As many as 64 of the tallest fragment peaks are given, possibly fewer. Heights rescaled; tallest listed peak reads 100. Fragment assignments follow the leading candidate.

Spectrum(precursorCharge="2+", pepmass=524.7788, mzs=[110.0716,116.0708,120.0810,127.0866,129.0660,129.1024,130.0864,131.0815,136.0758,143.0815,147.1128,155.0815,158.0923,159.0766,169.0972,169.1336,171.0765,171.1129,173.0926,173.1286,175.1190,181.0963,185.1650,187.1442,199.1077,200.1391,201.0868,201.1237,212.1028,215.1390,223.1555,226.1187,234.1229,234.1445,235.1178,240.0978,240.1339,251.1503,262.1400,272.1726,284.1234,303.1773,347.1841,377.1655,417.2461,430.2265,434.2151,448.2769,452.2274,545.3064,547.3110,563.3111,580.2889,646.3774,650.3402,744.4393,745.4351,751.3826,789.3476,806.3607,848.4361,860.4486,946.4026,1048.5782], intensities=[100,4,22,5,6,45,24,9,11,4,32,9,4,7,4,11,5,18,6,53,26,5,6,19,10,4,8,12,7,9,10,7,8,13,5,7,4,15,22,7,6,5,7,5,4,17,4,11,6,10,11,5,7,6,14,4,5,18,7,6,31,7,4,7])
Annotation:
| m/z | ion |
|---|---|
| 129.1024 | y1-H2O |
| 130.0864 | y1-NH3 |
| 147.1128 | y1 |
| 173.1286 | a2 |
| 201.1237 | b2 |
| 234.1445 | y2 |
| 448.2769 | y4 |
| 650.3402 | y6 |
| 751.3826 | y7 |
| 848.4361 | y8 |
Best candidate: TVPTSN(deam)TISK
Probability correct: 0.98
Mods: deamidation on N6; Matched intensity: 32%; Backbone bonds with an ion: 6 of 9; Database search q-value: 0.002; Neutral mass: 1047.543 Da

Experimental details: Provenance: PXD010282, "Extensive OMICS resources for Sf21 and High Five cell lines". Organisms in this study: Spodoptera frugiperda and Trichoplusia ni. Proteolysis: trypsin. These are deconvoluted peaks, so an ion of higher charge, the precursor included, can appear at its 1+ m/z.